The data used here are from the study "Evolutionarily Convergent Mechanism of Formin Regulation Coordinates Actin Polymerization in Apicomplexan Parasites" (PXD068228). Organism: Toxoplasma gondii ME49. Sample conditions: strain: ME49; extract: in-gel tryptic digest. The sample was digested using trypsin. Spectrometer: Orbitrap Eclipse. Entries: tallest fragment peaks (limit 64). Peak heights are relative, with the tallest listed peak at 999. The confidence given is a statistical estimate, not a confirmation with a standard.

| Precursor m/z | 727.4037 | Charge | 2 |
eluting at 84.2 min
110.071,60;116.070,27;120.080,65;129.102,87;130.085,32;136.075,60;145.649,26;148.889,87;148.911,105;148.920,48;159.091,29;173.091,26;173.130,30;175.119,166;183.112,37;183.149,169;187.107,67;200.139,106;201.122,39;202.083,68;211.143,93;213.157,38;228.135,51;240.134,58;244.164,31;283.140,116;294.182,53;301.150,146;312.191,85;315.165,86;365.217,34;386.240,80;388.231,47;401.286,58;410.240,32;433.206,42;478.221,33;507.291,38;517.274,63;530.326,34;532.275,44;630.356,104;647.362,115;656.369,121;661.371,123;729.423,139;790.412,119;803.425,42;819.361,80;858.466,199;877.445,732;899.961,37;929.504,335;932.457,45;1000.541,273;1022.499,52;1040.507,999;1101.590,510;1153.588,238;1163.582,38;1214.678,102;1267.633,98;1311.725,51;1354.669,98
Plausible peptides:
#1 AAPLTAAEVLEAAAR - high
Modified residues: none
Monoisotopic mass: 1452.7936 Da
Backbone bonds with an ion: 11 of 14
From protein: AP2 domain transcription factor AP2VIII-4 (AP2VIII4, S8F1W8)
Taxon: Toxoplasma gondii
Precursor neutral mass: 1452.793 Da
Matched peaks:
- 175.12: y(1)
- 240.13: b(3)
- 294.18: internal PLT-H2O
- 312.19: internal PLT
- 365.22: y(7)(2+)
- 388.23: y(4)
- 507.29: b(6)-H2O
- 517.27: y(5)
- 630.36: y(6)
- 647.36: y(13)-H2O(2+)
- 656.37: y(13)(2+)
- 729.42: y(7)
- 858.47: y(8)
- 929.50: y(9)
- 1000.54: y(10)
- 1101.59: y(11)
- 1214.68: y(12)
- 1311.73: y(13)
Apparently also in the isolation window: VSNLYSEMELLR (2+, m/z 727.37): b(2) 187.11, b(3) 301.15, y(3) 401.29, y(4) 530.33, y(5) 661.37, y(6) 790.41, y(7) 877.45, y(8) 1040.51, y(9) 1153.59, y(10) 1267.63, y(11) 1354.67